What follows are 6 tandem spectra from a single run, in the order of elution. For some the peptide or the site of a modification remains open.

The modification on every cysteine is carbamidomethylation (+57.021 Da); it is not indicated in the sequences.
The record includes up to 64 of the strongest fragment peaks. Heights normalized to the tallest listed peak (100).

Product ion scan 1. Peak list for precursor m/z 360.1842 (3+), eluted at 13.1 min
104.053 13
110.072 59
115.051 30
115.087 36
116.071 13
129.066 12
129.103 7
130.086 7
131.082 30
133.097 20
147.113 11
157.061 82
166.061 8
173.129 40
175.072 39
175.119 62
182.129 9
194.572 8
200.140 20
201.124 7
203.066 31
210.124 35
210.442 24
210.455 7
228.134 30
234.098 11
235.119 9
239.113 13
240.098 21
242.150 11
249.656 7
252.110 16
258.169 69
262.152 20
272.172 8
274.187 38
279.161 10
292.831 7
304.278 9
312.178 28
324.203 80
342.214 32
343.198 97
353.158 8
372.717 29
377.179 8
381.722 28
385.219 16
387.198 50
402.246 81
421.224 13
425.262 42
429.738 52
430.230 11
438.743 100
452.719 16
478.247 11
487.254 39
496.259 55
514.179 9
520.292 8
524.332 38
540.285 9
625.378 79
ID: SDGGHTVLHR
Reliability: near certain
Formula: C44H71N17O15; Monoisotopic mass: 1077.5316 Da; Explained intensity: 40%
Fragment matches:
| m/z | ion |
|---|---|
| 110.072 | H immonium |
| 175.072 | a(2) |
| 175.119 | y(1) |
| 203.066 | b(2) |
| 252.110 | internal GGH |
| 292.831 | y(8) 3+ |
| 312.178 | y(2) |
| 353.158 | internal GGHT |
| 372.717 | y(6)-H2O 2+ |
| 381.722 | y(6) 2+ |
| 425.262 | y(3) |
| 429.738 | y(8)-H2O 2+ |
| 430.230 | y(8)-NH3 2+ |
| 438.743 | y(8) 2+ |
| 452.719 | b(9) 2+ |
| 487.254 | y(9)-H2O 2+ |
| 496.259 | y(9) 2+ |
| 524.332 | y(4) |
| 625.378 | y(5) |

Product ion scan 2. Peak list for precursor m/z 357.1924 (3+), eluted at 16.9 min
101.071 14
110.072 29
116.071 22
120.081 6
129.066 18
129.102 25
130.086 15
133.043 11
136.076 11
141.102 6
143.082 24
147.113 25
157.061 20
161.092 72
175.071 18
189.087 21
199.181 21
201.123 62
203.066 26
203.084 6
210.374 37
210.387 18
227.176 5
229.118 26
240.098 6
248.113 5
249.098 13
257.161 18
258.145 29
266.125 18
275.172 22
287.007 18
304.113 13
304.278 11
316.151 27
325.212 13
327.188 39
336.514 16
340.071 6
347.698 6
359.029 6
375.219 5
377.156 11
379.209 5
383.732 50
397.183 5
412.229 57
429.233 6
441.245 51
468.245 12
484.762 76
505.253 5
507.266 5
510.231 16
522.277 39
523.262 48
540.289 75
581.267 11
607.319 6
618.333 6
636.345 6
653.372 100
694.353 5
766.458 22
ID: TSDLIQHQK
Reliability: near certain
Formula: C45H76N14O16; Monoisotopic mass: 1068.5564 Da; Explained intensity: 75%
Fragment matches:
| m/z | ion |
|---|---|
| 101.071 | Q immonium |
| 110.072 | H immonium |
| 129.102 | y(1)-H2O |
| 130.086 | y(1)-NH3 |
| 147.113 | y(1) |
| 161.092 | a(2) |
| 175.071 | internal SD-CO |
| 189.087 | b(2) |
| 199.181 | internal LI-CO |
| 201.123 | internal DL-CO |
| 203.066 | internal SD |
| 227.176 | internal LI |
| 229.118 | internal DL |
| 257.161 | y(2)-H2O |
| 258.145 | y(2)-NH3 |
| 266.125 | internal QH |
| 275.172 | y(2) |
| 304.113 | b(3) |
| 316.151 | internal SDL |
| 327.188 | y(5) 2+ |
| 375.219 | y(6)-NH3 2+ |
| 379.209 | internal IQH |
| 383.732 | y(6) 2+ |
| 412.229 | y(3) |
| 429.233 | internal SDLI |
| 441.245 | y(7) 2+ |
| 484.762 | y(8) 2+ |
| 507.266 | internal IQHQ |
| 522.277 | y(4)-H2O |
| 523.262 | y(4)-NH3 |
| 540.289 | y(4) |
| 636.345 | y(5)-NH3 |
| 653.372 | y(5) |
| 766.458 | y(6) |

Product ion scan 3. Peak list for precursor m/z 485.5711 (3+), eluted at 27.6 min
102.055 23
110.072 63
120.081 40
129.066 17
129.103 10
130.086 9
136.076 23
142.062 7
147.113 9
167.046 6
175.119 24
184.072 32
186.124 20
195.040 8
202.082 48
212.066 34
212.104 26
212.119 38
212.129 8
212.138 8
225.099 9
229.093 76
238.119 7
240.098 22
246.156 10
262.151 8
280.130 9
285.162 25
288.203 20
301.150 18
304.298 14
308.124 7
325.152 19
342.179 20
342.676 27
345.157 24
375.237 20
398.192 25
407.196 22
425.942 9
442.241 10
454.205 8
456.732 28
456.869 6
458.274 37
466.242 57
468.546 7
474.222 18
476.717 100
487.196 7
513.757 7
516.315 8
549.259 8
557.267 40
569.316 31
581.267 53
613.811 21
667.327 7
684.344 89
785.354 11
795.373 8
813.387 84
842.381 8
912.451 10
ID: NNLSNVEN(deam)GHLSR
Reliability: near certain
Formula: C58H95N21O23; Monoisotopic mass: 1453.6910 Da; Explained intensity: 53%
Fragment matches:
| m/z | ion |
|---|---|
| 102.055 | E immonium |
| 110.072 | H immonium |
| 175.119 | y(1) |
| 184.072 | internal SN-H2O |
| 202.082 | internal SN |
| 212.066 | b(2)-NH3 |
| 229.093 | b(2) |
| 262.151 | y(2) |
| 285.162 | y(5) 2+ |
| 301.150 | internal SNV |
| 325.152 | b(3)-NH3 |
| 342.179 | b(3) |
| 342.676 | y(6) 2+ |
| 375.237 | y(3) |
| 398.192 | y(7)-H2O 2+ |
| 407.196 | y(7) 2+ |
| 456.732 | y(8) 2+ |
| 513.757 | y(9) 2+ |
| 557.267 | y(10) 2+ |
| 569.316 | y(5) |
| 613.811 | y(11) 2+ |
| 684.344 | y(6) |
| 795.373 | y(7)-H2O |
| 813.387 | y(7) |
| 912.451 | y(8) |

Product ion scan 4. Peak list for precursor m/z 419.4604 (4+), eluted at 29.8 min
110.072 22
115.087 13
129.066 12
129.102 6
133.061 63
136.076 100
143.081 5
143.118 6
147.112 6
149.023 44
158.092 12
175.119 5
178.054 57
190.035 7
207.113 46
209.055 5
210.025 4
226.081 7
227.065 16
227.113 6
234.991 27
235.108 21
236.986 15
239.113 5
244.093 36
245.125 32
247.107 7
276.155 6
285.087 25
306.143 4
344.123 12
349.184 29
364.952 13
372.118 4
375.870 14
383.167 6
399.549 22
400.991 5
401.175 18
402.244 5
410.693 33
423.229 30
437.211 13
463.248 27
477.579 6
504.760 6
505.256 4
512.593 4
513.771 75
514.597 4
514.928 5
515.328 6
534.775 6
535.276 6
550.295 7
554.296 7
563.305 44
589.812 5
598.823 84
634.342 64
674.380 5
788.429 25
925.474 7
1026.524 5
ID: DQYAAVTHNIREEK picked at isotope +1
Reliability: very likely
Formula: C71H112N22O25; Monoisotopic mass: 1672.8169 Da; Explained intensity: 59%
Fragment matches:
| m/z | ion |
|---|---|
| 110.072 | H immonium |
| 115.087 | internal AA-CO |
| 129.102 | y(1)-H2O |
| 136.076 | Y immonium |
| 143.081 | internal AA |
| 147.112 | y(1) |
| 207.113 | internal YA-CO |
| 226.081 | b(2)-H2O |
| 227.065 | b(2)-NH3 |
| 235.108 | internal YA |
| 239.113 | internal TH |
| 244.093 | b(2) |
| 276.155 | y(2) |
| 306.143 | internal YAA |
| 375.870 | y(9) 3+ |
| 399.549 | y(10) 3+ |
| 423.229 | y(11) 3+ |
| 463.248 | y(7) 2+ |
| 477.579 | y(12) 3+ |
| 504.760 | y(8)-H2O 2+ |
| 505.256 | y(8)-NH3 2+ |
| 513.771 | y(8) 2+ |
| 554.296 | y(9)-H2O 2+ |
| 563.305 | y(9) 2+ |
| 589.812 | y(10)-H2O 2+ |
| 598.823 | y(10) 2+ |
| 634.342 | y(11) 2+ |
| 674.380 | y(5) |
| 788.429 | y(6) |
| 925.474 | y(7) |
| 1026.524 | y(8) |

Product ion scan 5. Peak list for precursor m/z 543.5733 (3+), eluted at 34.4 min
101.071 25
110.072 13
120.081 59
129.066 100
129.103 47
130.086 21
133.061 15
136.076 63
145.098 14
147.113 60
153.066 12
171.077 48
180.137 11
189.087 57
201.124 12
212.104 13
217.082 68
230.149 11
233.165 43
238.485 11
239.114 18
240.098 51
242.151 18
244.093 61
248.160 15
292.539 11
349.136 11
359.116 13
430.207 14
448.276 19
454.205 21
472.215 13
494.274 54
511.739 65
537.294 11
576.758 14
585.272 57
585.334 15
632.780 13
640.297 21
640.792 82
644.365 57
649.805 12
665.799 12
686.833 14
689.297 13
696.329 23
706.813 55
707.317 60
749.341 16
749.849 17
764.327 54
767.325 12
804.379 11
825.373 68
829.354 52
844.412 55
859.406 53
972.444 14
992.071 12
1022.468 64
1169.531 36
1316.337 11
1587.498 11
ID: TDDQFYNCHSLTK
Reliability: near certain
Formula: C69H101N19O25S; Monoisotopic mass: 1627.6937 Da; Explained intensity: 56%
Fragment matches:
| m/z | ion |
|---|---|
| 101.071 | Q immonium |
| 110.072 | H immonium |
| 120.081 | F immonium |
| 129.103 | y(1)-H2O |
| 130.086 | y(1)-NH3 |
| 136.076 | Y immonium |
| 147.113 | y(1) |
| 189.087 | a(2) |
| 201.124 | internal SL |
| 217.082 | b(2) |
| 230.149 | y(2)-H2O |
| 244.093 | internal DQ |
| 248.160 | y(2) |
| 359.116 | internal DDQ |
| 430.207 | y(7) 2+ |
| 448.276 | y(4) |
| 511.739 | y(8) 2+ |
| 576.758 | y(9)-NH3 2+ |
| 585.272 | y(9) 2+ |
| 585.334 | y(5) |
| 640.297 | y(10)-H2O 2+ |
| 640.792 | y(10)-NH3 2+ |
| 706.813 | y(11) 2+ |
| 707.317 | y(11) 2+ 13C |
| 764.327 | y(12) 2+ |
| 859.406 | y(7) |
| 1022.468 | y(8) |
| 1169.531 | y(9) |

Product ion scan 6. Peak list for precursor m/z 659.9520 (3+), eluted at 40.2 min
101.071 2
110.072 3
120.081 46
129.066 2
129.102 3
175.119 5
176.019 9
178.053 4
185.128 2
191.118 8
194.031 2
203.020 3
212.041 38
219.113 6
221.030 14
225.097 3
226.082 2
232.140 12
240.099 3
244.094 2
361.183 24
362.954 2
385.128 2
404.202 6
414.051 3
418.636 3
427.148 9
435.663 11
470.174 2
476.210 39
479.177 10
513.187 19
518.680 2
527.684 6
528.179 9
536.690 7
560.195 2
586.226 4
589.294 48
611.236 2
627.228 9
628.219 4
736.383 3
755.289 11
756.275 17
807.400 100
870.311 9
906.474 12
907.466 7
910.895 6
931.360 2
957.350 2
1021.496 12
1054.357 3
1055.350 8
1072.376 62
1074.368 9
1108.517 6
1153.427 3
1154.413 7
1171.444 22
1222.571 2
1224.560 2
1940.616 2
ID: HSCQNQ(deam)NSDVFALDEGR
Reliability: toss-up
Not ruled out: HSCQN(deam)QNSDVFALDEGR, long shot
Fragment matches for the first candidate:
| m/z | ion |
|---|---|
| 101.071 | Q immonium |
| 110.072 | H immonium |
| 120.081 | F immonium |
| 175.119 | y(1) |
| 185.128 | internal AL |
| 191.118 | internal FA-CO |
| 219.113 | internal FA |
| 225.097 | b(2) |
| 232.140 | y(2) |
| 244.094 | internal NQ(deam) |
| 361.183 | y(3) |
| 385.128 | b(3) |
| 404.202 | y(7) 2+ |
| 427.148 | b(7)-NH3 2+ |
| 435.663 | b(7) 2+ |
| 470.174 | b(8)-H2O 2+ |
| 476.210 | y(4) |
| 479.177 | b(8) 2+ |
| 513.187 | b(4) |
| 527.684 | b(9)-H2O 2+ |
| 528.179 | b(9)-NH3 2+ |
| 536.690 | b(9) 2+ |
| 586.226 | b(10) 2+ |
| 589.294 | y(5) |
| 627.228 | b(5) |
| 756.275 | b(6) |
| 807.400 | y(7) |
| 870.311 | b(7) |
| 906.474 | y(8) |
| 957.350 | b(8) |
| 1021.496 | y(9) |
| 1054.357 | b(9)-H2O |
| 1055.350 | b(9)-NH3 |
| 1072.376 | b(9) |
| 1108.517 | y(10) |
| 1153.427 | b(10)-H2O |
| 1154.413 | b(10)-NH3 |
| 1171.444 | b(10) |
| 1222.571 | y(11) |

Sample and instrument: The analysed material came from Homo sapiens. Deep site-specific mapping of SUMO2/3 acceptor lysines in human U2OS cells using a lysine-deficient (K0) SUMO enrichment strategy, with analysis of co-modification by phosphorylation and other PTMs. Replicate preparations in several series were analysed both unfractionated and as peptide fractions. Conditions of this sample: strain: U2OS; material: cells; method: Q Exactive HF; fraction: F1. Enzymatic digestion was performed using trypsin. Ion dissociation was performed by HCD.